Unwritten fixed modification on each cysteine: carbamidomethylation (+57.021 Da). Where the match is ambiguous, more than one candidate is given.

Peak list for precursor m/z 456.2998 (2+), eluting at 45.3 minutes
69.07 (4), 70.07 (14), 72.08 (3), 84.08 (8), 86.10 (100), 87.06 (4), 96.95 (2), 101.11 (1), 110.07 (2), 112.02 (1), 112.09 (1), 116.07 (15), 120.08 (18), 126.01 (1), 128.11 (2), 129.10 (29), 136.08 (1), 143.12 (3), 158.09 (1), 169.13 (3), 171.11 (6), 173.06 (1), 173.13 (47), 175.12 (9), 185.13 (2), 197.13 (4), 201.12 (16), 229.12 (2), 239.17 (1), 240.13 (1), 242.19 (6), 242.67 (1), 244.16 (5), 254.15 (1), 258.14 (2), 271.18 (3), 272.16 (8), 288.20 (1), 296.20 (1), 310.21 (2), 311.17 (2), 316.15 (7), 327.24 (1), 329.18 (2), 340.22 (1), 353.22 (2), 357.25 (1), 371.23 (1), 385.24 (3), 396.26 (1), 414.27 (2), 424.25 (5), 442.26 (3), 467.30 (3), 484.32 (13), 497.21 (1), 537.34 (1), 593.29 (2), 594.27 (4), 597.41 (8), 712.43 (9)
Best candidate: IGLSLALKP (confidence 98%)
PTMs: none; Chemical formula: C43H78N10O11; Intensity explained: 61%; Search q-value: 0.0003; Observed mass: 910.585 Da
Explained peaks:
116.07 → y1
244.16 → y2
357.25 → y3
171.11 → b2
371.23 → b4
340.22 → y3-NH3
353.22 → b4-H2O
537.34 → b6-H2O
143.12 → a2
173.13 → internal LS-CO
185.13 → internal LA
201.12 → internal LS
240.13 → internal GLS-H2O
242.19 → internal LK
254.15 → internal SLA-H2O
258.14 → internal GLS
272.16 → internal SLA
385.24 → internal LSLA
70.07 → imm. P
84.08 → imm. K-NH3
86.10 → imm. L/I
101.11 → imm. K

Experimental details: Proteins were subjected to digestion with trypsin. MS2 fragmentation method: HCD.